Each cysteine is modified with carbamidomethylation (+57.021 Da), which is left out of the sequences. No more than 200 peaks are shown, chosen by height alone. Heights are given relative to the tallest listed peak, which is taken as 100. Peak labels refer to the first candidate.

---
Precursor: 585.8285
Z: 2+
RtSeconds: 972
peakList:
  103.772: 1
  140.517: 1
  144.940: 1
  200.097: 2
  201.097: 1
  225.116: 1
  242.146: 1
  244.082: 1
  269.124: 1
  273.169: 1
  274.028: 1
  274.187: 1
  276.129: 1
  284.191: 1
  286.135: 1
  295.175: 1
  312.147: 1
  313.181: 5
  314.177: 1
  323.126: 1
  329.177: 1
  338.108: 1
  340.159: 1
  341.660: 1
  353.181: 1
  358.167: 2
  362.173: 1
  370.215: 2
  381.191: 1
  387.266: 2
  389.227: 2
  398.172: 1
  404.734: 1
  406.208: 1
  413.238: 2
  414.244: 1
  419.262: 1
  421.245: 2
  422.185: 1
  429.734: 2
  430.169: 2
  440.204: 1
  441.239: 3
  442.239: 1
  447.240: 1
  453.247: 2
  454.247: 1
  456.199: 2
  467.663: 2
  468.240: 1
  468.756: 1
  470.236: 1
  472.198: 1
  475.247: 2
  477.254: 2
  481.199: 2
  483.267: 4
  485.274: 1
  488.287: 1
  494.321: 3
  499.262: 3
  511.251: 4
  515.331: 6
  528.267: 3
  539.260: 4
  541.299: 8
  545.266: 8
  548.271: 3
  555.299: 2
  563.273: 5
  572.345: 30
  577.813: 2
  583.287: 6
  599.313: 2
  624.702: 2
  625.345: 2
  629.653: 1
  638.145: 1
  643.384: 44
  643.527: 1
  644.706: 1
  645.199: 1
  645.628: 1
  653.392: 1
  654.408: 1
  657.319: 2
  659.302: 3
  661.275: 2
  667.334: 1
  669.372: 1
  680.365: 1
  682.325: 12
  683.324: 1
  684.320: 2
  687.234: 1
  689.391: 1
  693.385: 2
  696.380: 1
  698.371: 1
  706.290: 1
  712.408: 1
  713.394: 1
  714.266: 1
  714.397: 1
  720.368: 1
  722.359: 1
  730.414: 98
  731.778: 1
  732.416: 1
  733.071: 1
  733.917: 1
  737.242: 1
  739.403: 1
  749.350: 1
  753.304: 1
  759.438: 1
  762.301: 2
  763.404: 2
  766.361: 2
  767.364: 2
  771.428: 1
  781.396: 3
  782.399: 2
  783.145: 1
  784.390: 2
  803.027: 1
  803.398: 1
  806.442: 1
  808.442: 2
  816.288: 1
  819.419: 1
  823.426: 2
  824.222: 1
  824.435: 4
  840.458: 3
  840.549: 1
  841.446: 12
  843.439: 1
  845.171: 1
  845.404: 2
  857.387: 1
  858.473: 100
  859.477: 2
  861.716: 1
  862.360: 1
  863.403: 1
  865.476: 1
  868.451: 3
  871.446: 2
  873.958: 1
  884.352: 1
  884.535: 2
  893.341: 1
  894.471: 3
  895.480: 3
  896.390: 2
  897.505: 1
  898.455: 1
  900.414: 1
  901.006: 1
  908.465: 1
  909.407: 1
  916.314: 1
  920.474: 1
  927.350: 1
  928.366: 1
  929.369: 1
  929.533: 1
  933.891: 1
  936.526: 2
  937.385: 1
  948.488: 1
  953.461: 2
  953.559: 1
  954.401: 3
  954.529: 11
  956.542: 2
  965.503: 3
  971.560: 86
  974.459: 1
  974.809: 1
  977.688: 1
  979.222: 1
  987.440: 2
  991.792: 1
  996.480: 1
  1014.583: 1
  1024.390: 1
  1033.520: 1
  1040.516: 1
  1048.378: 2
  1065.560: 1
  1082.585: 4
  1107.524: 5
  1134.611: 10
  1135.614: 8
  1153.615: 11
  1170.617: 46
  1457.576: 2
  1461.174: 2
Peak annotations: 274.187 -> y2 +VR, 387.266 -> y3 +L, 515.331 -> y4 +Q, 572.345 -> y5 +G, 643.384 -> y6 +A, 730.414 -> y7 +S, 858.473 -> y8 +Q, 429.734 -> y8^2, 971.560 -> y9 +L, 313.181 -> b3 +AQL, 441.239 -> b4 +Q, 528.267 -> b5 +S, 599.313 -> b6 +A, 784.390 -> b8 +GQ, 712.408 -> y7-18, 713.394 -> y7-17, 840.458 -> y8-18, 841.446 -> y8-17, 953.559 -> y9-18, 954.529 -> y9-17, 1082.585 -> y10-17, 541.299 -> y10-18^2, 295.175 -> b3-18, 511.251 -> b5-17, 242.146 -> internal QL, 329.177 -> internal LQS, 442.239 -> b4 isotope, 714.397 -> y7-17 isotope, 859.477 -> y8 isotope
Plausible peptides: {"AQLQSAGQLVR": 0.99}
Elemental formula: C49H87N17O16
Calculated monoisotopic mass: 1169.6517 Da
Error: -7.9 ppm
Share of listed intensity explained: 57%
Bond coverage: 8 of 10
Protein's organism: Periconia digitata
Neutral mass: 1169.642 Da
Residues the ladder does not order: A1-Q2, V10-R11

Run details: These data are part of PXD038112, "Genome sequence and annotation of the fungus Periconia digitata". Sample origin: Periconia digitata. Experimental condition: strain: Y3 (CNCM I-4278); material: mycelium. Digest: trypsin. Instrument used: timsTOF Pro.